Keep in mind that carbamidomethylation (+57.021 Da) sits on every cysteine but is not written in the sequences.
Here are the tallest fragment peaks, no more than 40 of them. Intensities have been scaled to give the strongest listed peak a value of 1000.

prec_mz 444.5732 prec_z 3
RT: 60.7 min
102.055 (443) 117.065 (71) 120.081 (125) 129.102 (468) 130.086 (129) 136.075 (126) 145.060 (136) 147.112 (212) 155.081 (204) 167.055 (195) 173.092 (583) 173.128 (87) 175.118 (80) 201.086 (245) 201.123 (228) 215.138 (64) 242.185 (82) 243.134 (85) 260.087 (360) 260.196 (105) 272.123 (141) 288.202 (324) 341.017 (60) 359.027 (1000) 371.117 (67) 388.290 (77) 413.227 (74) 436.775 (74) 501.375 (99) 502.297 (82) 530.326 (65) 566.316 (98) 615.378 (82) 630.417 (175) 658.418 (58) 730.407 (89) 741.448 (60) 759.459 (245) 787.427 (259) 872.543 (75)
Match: AESGDLEELKIK - confident, 99%
Calculated monoisotopic mass: 1330.6980 Da
Mass error: -0.2 ppm
Cleavages seen: 8 of 11
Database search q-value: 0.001
Observed mass: 1330.698 Da
Peptide ends: one end was not made by the enzyme
Labelled peaks: 147.112 (y1), 260.196 (y2), 388.290 (y3), 501.375 (y4), 630.417 (y5), 759.459 (y6), 872.543 (y7), 436.775 (y7++), 566.316 (y10++), 201.086 (b2), 129.102 (y1-H2O), 130.086 (y1-NH3), 242.185 (y2-H2O), 741.448 (y6-H2O), 173.092 (a2), 260.087 (SGD internal), 102.055 (imm. E)

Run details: Enzymatic digestion was performed using trypsin. These are HCD spectra acquired on Q Exactive.